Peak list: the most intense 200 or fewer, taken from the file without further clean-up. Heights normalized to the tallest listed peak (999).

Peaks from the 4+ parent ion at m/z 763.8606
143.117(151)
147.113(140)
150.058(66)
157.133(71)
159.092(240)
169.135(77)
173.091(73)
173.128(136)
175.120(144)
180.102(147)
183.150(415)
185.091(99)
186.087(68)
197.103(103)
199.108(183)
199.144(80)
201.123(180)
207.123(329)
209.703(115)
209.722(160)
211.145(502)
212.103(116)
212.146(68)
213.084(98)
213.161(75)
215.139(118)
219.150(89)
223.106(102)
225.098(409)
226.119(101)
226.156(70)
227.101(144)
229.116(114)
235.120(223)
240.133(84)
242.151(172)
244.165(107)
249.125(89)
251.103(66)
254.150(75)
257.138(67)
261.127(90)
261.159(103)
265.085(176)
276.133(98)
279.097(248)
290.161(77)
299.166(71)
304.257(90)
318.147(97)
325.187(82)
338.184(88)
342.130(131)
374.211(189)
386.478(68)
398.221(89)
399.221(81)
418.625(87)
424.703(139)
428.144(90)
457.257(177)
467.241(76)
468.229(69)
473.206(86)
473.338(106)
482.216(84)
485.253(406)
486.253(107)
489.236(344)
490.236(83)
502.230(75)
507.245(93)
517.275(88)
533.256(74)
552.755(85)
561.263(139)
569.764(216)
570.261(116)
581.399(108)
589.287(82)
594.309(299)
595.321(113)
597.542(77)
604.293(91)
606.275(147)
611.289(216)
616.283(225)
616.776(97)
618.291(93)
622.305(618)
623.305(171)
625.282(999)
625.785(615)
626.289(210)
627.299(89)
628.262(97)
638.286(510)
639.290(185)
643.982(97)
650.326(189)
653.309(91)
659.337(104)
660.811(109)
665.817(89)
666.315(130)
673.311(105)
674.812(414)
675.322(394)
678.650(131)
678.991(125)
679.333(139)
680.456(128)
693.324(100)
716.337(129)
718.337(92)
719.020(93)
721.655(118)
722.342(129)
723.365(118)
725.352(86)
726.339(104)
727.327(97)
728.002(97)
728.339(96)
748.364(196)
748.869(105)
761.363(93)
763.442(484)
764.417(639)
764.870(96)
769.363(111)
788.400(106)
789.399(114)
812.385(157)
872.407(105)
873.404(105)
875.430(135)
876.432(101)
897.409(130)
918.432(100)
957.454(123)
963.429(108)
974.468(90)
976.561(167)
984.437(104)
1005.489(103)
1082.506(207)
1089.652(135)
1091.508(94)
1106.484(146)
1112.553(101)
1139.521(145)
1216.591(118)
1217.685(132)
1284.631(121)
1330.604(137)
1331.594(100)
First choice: HSLFHPEDTGQVFQVSHSFPHPLYDM (secure)
Calculated monoisotopic mass: 3051.3974 Da | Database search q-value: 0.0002 | From protein: Prostate-specific antigen (KLK3, P07288) | Taxon: Homo sapiens | Precursor neutral mass: 3051.413 Da | Peptide ends: one end was not made by the enzyme | Stretches of unproven order: H1-S2, P6-E7, T9-G10, S16-H17, P22-L23
Peaks accounted for: 150.058: y1, 265.085: y2, 428.144: y3, 638.286: y5, 872.407: y7, 1106.484: y9, 1330.604: y11, 225.098: b2, 338.184: b3, 485.253: b4, 622.305: b5, 424.703: b7++, 963.429: b8, 482.216: b8++, 561.263: b10++, 625.282: b11++, 674.812: b12++, 748.364: b13++, 812.385: b14++, 678.650: b18+++, 1139.521: b20++, 957.454: y16-H2O++, 467.241: b4-H2O, 604.293: b5-H2O, 473.206: b8-H2O++, 616.283: b11-H2O++, 616.776: b11-NH3++, 665.817: b12-H2O++, 666.315: b12-NH3++, 1082.506: b19-NH3++, 197.103: a2, 457.257: a4, 594.309: a5, 342.130: internal-PED, 489.236: internal-PLYD, 486.253: b4 isotope, 490.236: internal-PLYD isotope, 623.305: b5 isotope, 625.785: b11++ isotope, 626.289: b11++ 2nd isotope, 639.290: y5 isotope, 748.869: b13++ isotope, 873.404: y7 isotope

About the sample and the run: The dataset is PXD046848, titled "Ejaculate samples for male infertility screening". The sample was sourced from Homo sapiens. The study compares the proteome of whole ejaculate with the proteomes of seminal plasma and spermatozoa separated from the same ejaculate. The aim is to judge whether ejaculate can serve as a simple specimen for protein markers of male fertility. Semen came from three healthy normozoospermic fertile donors; each fraction was measured by label-free shotgun proteomics with technical replicate injections. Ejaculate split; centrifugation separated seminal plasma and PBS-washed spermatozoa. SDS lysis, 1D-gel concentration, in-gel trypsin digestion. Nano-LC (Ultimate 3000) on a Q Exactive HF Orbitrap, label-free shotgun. Sample conditions: material: whole ejaculate; clinical group: healthy normozoospermic fertile. Proteolysis: trypsin. Measurements were performed with Q Exactive HF as the instrument.